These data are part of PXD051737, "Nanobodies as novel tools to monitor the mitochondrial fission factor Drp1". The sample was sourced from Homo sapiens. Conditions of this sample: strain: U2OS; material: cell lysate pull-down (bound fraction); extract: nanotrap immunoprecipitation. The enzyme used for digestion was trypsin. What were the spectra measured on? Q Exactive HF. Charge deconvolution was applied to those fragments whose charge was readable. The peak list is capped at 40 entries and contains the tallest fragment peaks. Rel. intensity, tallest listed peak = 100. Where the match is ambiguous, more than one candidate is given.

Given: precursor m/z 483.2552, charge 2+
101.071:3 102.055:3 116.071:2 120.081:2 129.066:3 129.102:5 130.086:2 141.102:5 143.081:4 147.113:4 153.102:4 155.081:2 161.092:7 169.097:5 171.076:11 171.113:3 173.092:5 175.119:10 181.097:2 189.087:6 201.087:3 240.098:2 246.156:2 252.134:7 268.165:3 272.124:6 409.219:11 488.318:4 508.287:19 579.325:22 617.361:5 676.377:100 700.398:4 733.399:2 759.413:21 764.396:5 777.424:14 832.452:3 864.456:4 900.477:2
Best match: TSTPAVYAR (prob. 0.99)
PTMs: none
Calculated mass: 964.4978 Da
Mass error: -2.0 ppm
Intensity explained: 76%
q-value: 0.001
Protein match: Chymotrypsinogen B (P00767)
Protein's organism: Bos taurus
Precursor neutral mass: 964.496 Da
Specificity: one end was not made by the enzyme
Stretches of unproven order: none
Identified fragments:
101.071 3 ?
102.055 3 ?
116.071 2 ?
120.081 2 ?
129.066 3 ?
129.102 5 ?
130.086 2 ?
141.102 5 int PA-28
143.081 4 ?
147.113 4 ?
153.102 4 ?
155.081 2 ?
161.092 7 a2
169.097 5 int PA
171.076 11 b2-18
171.113 3 int AV
173.092 5 ?
175.119 10 y1
181.097 2 ?
189.087 6 b2
201.087 3 ?
240.098 2 ?
246.156 2 y2
252.134 7 ?
268.165 3 int PAV
272.124 6 b3-18
409.219 11 y3
488.318 4 ?
508.287 19 y4
579.325 22 y5
617.361 5 ?
676.377 100 y6
700.398 4 ?
733.399 2 ?
759.413 21 y7-18
764.396 5 ?
777.424 14 y7
832.452 3 ?
864.456 4 y8
900.477 2 ?